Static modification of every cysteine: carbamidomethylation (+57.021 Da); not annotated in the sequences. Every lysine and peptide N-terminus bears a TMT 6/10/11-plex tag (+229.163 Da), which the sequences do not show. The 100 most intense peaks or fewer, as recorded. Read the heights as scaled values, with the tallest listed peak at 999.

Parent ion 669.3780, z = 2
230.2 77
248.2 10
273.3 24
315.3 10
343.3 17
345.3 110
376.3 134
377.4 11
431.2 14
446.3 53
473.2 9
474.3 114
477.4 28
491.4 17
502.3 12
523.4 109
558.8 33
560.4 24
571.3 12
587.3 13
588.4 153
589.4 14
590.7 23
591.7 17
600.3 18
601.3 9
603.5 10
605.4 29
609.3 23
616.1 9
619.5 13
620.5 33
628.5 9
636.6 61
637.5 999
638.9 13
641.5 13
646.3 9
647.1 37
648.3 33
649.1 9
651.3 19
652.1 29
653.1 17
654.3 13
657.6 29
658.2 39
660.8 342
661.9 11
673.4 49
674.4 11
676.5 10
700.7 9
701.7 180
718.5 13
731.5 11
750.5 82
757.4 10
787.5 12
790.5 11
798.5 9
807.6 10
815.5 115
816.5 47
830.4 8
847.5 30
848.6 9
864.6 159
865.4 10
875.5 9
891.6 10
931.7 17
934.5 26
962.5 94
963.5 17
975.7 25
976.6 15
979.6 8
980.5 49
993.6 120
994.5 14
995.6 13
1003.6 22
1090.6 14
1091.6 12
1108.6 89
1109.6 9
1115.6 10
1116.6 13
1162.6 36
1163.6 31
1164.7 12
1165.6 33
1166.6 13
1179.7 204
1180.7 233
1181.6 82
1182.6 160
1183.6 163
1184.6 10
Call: DENINFK
ID confidence: 99%
Could also be: n/a
Modifications: only the fixed ones
Formula: C54[13C]8H98N12[15N]2O18
Calculated monoisotopic mass: 1336.7393 Da
Error: +1.6 ppm
Explained intensity: 55%
Bond coverage: 6 of 6
Taxon: Homo sapiens
Neutral mass: 1336.741 Da
Identified fragments: 345.3 is b1 | 376.3 is y1 | 377.4 is y1 iso1 | 446.3 is a2 | 474.3 is b2 | 523.4 is y2 | 560.4 is a3 | 588.4 is b3 | 589.4 is b3 iso1 | 620.5 is y3-NH3 | 637.5 is y3 | 660.8 is parent-H2O 2+ | 673.4 is a4 | 750.5 is y4 | 815.5 is b5 | 816.5 is b5 iso1 | 847.5 is y5-NH3 | 848.6 is y5-NH3 iso1 | 864.6 is y5 | 865.4 is y5 iso1 | 934.5 is a6 | 962.5 is b6 | 963.5 is b6 iso1 | 975.7 is y6-H2O | 993.6 is y6 | 994.5 is y6 iso1

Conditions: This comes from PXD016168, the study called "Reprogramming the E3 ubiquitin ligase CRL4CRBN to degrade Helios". Sample origin: Homo sapiens. Sample conditions: run type: fraction series; strain: Jurkat; material: cells; health: T-cell acute lymphoblastic leukemia cell line; time: 4 hours; tmt channels: vehicle (DMSO) x3, ALV1 1 µM, ALV2 1 µM; fraction: 7. Enzyme: trypsin. Spectra were acquired by CID fragmentation; the instrument was Orbitrap Fusion Lumos. Fragment masses are of low resolution, good to about 0.5 m/z.